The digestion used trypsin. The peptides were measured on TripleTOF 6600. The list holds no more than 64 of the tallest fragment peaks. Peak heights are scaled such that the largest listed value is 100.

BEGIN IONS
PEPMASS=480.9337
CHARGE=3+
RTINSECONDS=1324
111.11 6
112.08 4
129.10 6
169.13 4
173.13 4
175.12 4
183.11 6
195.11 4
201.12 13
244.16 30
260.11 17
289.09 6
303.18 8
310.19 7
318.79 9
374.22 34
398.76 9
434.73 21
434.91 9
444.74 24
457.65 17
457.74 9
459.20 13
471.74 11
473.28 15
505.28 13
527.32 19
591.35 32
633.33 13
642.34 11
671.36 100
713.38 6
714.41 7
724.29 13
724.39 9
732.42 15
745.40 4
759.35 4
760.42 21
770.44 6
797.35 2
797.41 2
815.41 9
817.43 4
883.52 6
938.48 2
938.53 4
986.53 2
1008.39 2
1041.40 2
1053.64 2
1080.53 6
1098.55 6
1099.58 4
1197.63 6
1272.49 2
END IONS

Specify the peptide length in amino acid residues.
Peptide length = 13 residues.

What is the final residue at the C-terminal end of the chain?
Lysine [K].

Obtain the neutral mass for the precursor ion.
1439.779 Da, the result of (m/z minus 1.00728) times 3.

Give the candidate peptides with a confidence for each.
VC(cam)QAVLKDPSVPK
Assignment confidence: 0.99

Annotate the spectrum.
- 244.16: y(2)
- 527.32: y(5)
- 642.34: y(6)
- 770.44: y(7)
- 883.52: y(8)
- 1053.64: y(10)
- 591.35: y(11)^2+
- 260.11: b(2)
- 459.20: b(4)
- 671.36: b(6)
- 457.74: b(8)^2+
- 1098.55: b(10)
- 1197.63: b(11)
- 129.10: y(1)-H2O
- 1080.53: b(10)-H2O

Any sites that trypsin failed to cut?
Cleavage did not occur after K7; the total is 1.

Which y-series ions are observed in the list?
y2, y5, y6, y7, y8, y10 and y11.

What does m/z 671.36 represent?
Assignment for m/z 671.36: b(6), i.e. the first 6 residues (VCQAVL), charge 1+.

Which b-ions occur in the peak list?
b2, b4, b6, b8, b10 and b11.